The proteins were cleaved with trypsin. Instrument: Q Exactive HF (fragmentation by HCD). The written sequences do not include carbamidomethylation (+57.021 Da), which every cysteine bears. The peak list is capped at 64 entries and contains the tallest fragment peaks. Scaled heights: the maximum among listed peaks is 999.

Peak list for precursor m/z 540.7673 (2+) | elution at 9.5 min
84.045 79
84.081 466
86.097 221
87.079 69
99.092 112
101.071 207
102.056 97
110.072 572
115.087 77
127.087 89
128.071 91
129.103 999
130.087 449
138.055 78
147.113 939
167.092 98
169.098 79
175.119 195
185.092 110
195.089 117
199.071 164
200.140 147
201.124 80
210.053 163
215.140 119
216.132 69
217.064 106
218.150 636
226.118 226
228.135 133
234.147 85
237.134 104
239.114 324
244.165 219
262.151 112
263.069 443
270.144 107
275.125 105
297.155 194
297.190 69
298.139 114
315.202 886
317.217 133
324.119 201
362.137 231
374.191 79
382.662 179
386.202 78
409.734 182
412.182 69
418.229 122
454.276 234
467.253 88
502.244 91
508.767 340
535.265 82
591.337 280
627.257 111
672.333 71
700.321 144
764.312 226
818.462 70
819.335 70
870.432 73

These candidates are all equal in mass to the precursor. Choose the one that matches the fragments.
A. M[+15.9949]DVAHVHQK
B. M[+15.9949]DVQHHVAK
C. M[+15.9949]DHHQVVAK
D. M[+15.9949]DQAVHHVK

Selected: B, M[+15.9949]DVQHHVAK. Matched b and y ions per candidate: 6 for A, 13 for B, 9 for C and 5 for D.

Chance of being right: 99%
Ions assigned:
mz,ion
84.05,immonium Q-NH3
84.08,immonium K-NH3
101.07,immonium Q
110.07,immonium H
129.10,y1-H2O
130.09,y1-NH3
147.11,y1
199.07,b2-CH4SO
200.14,y2-H2O
201.12,y2-NH3
218.15,y2
263.07,b2
298.14,b3-CH4SO
317.22,y3
362.14,b3
374.19,internal HHV
382.66,b6^2
409.73,y7^2
454.28,y4
467.25,y8^2
508.77,precursor-CH4SO^2
591.34,y5
627.26,b5
764.31,b6
818.46,y7